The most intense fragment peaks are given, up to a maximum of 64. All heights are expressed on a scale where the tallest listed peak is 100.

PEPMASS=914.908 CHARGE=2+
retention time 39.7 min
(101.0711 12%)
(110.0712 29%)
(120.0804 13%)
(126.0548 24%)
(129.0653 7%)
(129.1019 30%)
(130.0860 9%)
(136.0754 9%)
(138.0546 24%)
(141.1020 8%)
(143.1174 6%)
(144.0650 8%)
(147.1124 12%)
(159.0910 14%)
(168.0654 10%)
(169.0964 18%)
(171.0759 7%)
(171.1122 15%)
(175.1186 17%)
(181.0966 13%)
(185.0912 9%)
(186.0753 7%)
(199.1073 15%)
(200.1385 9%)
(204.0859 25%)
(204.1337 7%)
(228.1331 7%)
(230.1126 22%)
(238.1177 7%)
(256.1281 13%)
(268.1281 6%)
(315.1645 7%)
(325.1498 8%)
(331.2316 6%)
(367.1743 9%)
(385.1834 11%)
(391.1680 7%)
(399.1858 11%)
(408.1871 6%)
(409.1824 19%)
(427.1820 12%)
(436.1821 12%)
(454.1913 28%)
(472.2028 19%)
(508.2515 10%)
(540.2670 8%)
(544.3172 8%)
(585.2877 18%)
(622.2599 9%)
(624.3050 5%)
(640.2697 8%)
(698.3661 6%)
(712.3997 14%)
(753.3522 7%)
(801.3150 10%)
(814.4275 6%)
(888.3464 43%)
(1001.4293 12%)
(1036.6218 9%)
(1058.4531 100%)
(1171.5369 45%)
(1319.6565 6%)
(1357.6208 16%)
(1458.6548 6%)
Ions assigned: 136.0754 is immonium Y; 159.0910 is immonium W; 175.1186 is y1; 367.1743 is internal-PTW-18; 385.1834 is internal-PTW; 454.1913 is b5-18; 472.2028 is b5; 640.2697 is b6-18; 753.3522 is b7-18; 801.3150 is y6; 888.3464 is y7; 1001.4293 is y8; 1058.4531 is y9; 1171.5369 is y10; 1357.6208 is y11; 1458.6548 is y12
Candidate: EGSPTWLGISC[Carbamidomethyl]SSYER
Probability: 99%
Molecular formula: C78H117N21O28S; Source protein: NGFI-A-binding protein 1 (NAB1, Q13506); Protein positions: 101-116; Species: Homo sapiens; Order not fixed by the main ion series: E1-P4, C11-E15

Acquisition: Material from Homo sapiens was analysed. Conditions of this sample: run type: fraction series; strain: HCCLM3; material: cells; health: hepatocellular carcinoma; method: Q Exactive, data-dependent LC-MS/MS. For these spectra the fragmentation method was HCD.